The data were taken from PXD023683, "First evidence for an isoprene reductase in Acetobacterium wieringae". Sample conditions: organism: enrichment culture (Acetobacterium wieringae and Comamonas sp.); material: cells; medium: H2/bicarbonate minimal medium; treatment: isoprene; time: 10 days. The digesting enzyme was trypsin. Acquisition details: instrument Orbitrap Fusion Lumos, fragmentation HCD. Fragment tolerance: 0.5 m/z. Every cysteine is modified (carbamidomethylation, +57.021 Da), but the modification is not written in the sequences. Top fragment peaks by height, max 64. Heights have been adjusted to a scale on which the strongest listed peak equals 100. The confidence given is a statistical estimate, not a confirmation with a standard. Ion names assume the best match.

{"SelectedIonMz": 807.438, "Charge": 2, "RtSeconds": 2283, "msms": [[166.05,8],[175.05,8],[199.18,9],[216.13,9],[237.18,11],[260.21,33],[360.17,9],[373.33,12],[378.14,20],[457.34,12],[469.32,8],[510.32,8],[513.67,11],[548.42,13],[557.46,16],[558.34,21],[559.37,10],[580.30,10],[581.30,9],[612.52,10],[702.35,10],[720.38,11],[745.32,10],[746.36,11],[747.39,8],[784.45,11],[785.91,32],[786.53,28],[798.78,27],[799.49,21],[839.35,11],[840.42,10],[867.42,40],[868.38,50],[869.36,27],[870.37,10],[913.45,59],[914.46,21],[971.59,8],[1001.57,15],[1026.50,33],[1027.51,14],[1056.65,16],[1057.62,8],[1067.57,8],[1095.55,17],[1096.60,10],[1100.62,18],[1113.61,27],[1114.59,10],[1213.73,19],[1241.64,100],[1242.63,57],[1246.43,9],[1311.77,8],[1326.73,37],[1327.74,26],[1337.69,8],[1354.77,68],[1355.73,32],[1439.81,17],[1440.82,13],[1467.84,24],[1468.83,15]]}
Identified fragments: 175.05 = b1 | 260.21 = y2 | 373.33 = y3 | 457.34 = b7++ | 557.46 = b9++ | 558.34 = b4 | 559.37 = b4 isotope | 720.38 = y12++ | 784.45 = b6 | 798.78 = prec-H2O++ | 913.45 = b7 | 914.46 = b7 isotope | 1026.50 = b8 | 1027.51 = b8 isotope | 1056.65 = y9 | 1057.62 = y9 isotope | 1095.55 = b9-H2O | 1113.61 = b9 | 1114.59 = b9 isotope | 1241.64 = b10 | 1242.63 = b10 isotope | 1326.73 = a11 | 1337.69 = b11-NH3 | 1354.77 = b11 | 1355.73 = b11 isotope | 1439.81 = y12 | 1440.82 = y12 isotope | 1467.84 = b12 | 1468.83 = b12 isotope
Candidates:
#1 (+43.01)-MNLRPEEISQIIK, 0.90
PTMs: carbamylation on the N-terminus; Calculated monoisotopic mass: 1612.8607 Da; Bonds covered: 9 of 12; Stretches of unproven order: N2-R4, P5-E6